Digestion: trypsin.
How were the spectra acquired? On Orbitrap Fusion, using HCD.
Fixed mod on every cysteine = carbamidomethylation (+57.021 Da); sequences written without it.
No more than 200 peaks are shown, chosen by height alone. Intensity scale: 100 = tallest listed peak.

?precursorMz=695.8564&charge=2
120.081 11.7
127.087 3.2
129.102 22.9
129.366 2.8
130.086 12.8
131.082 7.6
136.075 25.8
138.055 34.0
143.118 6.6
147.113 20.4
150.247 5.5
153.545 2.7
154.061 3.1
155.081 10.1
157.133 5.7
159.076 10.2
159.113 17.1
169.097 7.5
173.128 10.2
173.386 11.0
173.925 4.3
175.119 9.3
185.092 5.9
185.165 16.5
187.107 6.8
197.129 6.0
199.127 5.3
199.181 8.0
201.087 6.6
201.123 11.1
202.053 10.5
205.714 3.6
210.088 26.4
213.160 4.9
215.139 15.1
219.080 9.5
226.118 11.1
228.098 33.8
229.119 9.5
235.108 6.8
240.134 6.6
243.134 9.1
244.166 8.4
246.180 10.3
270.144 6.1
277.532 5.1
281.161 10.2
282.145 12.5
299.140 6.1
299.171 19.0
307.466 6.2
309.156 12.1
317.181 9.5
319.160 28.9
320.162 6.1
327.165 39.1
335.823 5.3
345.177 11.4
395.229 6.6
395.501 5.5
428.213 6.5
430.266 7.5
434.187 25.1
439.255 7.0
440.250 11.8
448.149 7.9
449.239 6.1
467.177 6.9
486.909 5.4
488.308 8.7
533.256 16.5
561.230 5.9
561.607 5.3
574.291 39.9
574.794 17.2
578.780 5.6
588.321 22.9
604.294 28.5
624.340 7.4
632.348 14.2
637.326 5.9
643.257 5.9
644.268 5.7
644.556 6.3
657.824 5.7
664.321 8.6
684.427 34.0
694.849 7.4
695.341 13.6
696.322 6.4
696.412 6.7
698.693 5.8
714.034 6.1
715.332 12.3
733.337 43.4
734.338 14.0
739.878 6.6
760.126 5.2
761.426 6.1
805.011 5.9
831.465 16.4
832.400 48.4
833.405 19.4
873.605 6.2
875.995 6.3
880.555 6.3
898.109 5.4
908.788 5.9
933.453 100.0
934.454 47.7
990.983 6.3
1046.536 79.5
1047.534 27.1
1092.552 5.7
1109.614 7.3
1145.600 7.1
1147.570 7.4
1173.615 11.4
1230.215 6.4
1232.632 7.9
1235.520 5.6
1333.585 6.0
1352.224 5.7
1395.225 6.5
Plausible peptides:
1. GTSVLTVEAVDGDK (99%)
Mods: none
Monoisotopic mass: 1389.6987 Da
Precursor error: -0.4 ppm
Backbone bonds with an ion: 11 of 13
Order not fixed by the main ion series: G1-T2, G12-D13
Labelled peaks: 147.113 -> y(1) | 319.160 -> y(3) | 434.187 -> y(4) | 533.256 -> y(5) | 604.294 -> y(6) | 733.337 -> y(7) | 832.400 -> y(8) | 933.453 -> y(9) | 1046.536 -> y(10) | 1145.600 -> y(11) | 1232.632 -> y(12) | 159.076 -> b(2) | 345.177 -> b(4) | 129.102 -> y(1)-H2O | 130.086 -> y(1)-NH3 | 715.332 -> y(7)-H2O | 228.098 -> b(3)-H2O | 327.165 -> b(4)-H2O | 440.250 -> b(5)-H2O | 131.082 -> a(2) | 317.181 -> a(4) | 159.113 -> internal SV-CO | 169.097 -> internal SV-H2O | 173.128 -> internal TV-CO | 185.165 -> internal VL-CO | 187.107 -> internal SV | 197.129 -> internal LT-H2O | 201.087 -> internal EA | 201.123 -> internal TV | 213.160 -> internal VL | 215.139 -> internal LT | 229.119 -> internal VE | 320.162 -> y(3) M+1 | 734.338 -> y(7) M+1 | 833.405 -> y(8) M+1 | 934.454 -> y(9) M+1 | 1047.534 -> y(10) M+1
Probable co-eluting peptide: AM[Oxidation]DNIM[Oxidation]PVLEVK (2+, m/z 696.35): 219.080 -> b(2) | 246.180 -> y(2) | 448.149 -> b(4) | 488.308 -> y(4) | 561.230 -> b(5) | 684.427 -> y(6) | 831.465 -> y(7) | 1173.615 -> y(10)